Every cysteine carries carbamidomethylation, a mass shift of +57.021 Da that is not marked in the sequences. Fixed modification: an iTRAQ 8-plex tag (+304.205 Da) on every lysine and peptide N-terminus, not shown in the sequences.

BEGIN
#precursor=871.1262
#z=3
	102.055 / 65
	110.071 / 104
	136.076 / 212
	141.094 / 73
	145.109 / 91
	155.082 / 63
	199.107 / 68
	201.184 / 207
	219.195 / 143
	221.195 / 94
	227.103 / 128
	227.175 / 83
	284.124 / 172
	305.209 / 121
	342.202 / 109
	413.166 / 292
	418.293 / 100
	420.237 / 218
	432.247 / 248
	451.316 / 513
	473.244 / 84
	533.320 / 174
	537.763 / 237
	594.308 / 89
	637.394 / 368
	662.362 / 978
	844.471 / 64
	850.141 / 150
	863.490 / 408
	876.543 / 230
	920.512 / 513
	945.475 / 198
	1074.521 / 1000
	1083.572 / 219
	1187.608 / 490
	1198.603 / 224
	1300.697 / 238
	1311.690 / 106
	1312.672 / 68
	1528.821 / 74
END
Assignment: DIEPGEEILLDYGPEWK (almost certain, 99%)
Mods: only the fixed ones
Calculated monoisotopic mass: 2610.3679 Da
Backbone bonds with an ion: 13 of 16
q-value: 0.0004
From protein: SET domain-containing protein (PHATRDRAFT_42590, B7FNU8)
Protein positions: 449-465
Species: Phaeodactylum tricornutum
Fragment ions:
y1 +K 451.316
y2 +W 637.394
y4 +PE 863.490
y4++ 432.247
y5 +G 920.512
y6 +Y 1083.572
y7 +D 1198.603
y8 +L 1311.690
b1 +D 420.237
b2 +I 533.320
b3 +E 662.362
b6 +PGE 945.475
b7 +E 1074.521
b8 +I 1187.608
b9 +L 1300.697
internal-PG 155.082
internal-EP-CO 199.107
internal-EP 227.103
internal-IL 227.175
internal-EPG 284.124
internal-LLD 342.202
internal-EPGE 413.166
Imm-E 102.055
Imm-Y 136.076
whole tag 305.209

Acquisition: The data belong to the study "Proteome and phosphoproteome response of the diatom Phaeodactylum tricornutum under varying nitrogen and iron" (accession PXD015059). Taxon: Phaeodactylum tricornutum. Recorded for this sample: material: cells. Digestion protease: trypsin. Tandem mass spectra were obtained on LTQ Orbitrap Velos.